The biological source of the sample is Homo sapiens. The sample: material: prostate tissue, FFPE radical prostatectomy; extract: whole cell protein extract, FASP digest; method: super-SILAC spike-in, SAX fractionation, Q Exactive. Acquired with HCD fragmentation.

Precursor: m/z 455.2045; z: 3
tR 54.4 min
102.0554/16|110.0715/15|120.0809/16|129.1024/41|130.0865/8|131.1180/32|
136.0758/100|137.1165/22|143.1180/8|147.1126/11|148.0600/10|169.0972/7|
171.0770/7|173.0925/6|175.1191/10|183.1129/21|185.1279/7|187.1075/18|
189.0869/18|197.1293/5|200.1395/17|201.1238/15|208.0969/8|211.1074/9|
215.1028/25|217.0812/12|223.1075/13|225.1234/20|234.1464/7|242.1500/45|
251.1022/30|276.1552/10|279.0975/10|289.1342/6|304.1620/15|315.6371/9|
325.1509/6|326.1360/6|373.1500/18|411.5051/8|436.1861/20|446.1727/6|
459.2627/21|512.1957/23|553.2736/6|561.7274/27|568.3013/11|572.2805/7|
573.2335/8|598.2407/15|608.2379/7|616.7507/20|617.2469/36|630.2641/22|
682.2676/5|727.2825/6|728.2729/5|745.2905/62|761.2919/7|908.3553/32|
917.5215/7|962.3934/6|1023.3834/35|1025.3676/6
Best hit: IQVDYDGHC(+57.02)KE [99%]
Elemental formula: C57H86N16O21S
Matched intensity: 59%
Backbone bonds with an ion: 8 of 10
Protein: Follistatin-related protein 1 (FSTL1, Q12841)
Species: Homo sapiens
Fragment annotation: y1 (148.0600), y2 (276.1552), y3 (436.1861), y5 (630.2641), y5++ (315.6371), y6 (745.2905), y6++ (373.1500), y7 (908.3553), y8 (1023.3834), y8++ (512.1957), y9++ (561.7274), b2 (242.1500), y6-H2O (727.2825), y6-NH3 (728.2729), y7-NH3++ (446.1727), y10-H2O++ (616.7507), y10-NH3++ (617.2469), b2-NH3 (225.1234), int. VD-CO (187.1075), int. VD (215.1028), int. DY-CO (251.1022), int. DY (279.0975), int. C(+57.02)K (289.1342), E immonium (102.0554), H immonium (110.0715), Y immonium (136.0758)